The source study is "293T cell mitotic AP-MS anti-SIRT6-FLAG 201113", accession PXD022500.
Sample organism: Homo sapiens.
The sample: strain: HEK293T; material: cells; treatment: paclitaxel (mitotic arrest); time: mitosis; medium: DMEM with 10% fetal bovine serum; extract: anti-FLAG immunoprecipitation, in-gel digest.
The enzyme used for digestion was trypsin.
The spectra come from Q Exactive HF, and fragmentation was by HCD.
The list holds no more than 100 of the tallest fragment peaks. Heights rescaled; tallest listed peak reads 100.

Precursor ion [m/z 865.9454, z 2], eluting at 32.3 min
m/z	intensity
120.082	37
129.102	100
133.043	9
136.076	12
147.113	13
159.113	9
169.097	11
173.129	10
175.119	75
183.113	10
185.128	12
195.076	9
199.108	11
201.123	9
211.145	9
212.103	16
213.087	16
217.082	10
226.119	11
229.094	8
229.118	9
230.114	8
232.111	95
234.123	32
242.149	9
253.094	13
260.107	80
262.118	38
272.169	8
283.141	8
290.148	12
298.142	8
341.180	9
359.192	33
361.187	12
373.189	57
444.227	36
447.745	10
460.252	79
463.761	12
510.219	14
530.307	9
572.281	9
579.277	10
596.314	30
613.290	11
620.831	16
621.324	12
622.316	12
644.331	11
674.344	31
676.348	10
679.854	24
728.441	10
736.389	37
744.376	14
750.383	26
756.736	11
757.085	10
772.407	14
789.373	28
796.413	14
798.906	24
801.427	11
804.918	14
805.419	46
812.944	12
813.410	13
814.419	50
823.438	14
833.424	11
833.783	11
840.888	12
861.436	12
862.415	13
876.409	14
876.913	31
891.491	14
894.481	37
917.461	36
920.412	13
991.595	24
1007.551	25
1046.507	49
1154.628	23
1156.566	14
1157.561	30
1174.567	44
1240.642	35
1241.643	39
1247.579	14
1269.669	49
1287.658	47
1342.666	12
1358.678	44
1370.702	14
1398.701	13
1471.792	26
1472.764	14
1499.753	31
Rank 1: C[+57.0215]VIALQEKDVDGLDR
Estimated probability: 99%
Theoretical neutral mass: 1729.8669 Da | Mass error: +5.4 ppm | Explained intensity: 43% | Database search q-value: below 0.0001 | Protein match: Catenin alpha-1 (CTNNA1, P35221) | Residues: 526-540 | Species: Homo sapiens | Observed mass: 1729.876 Da | Residues the ladder does not order: C1-V2, V10-D11, G12-L13
Marked peaks:
133.043	a1
175.119	y1
185.128	internal IA
201.123	internal LD-CO
229.118	internal LD
232.111	a2
242.149	internal LQ
260.107	b2
290.148	y2
373.189	b3
444.227	b4
460.252	y4
579.277	y10-NH3^2
644.331	y11^2
674.344	y6
679.854	y12^2
736.389	y13^2
789.373	y7
796.413	b7-H2O
814.419	b7
917.461	y8
1046.507	y9
1156.566	y10-H2O
1157.561	y10-NH3
1174.567	y10
1287.658	y11
1358.678	y12
1471.792	y13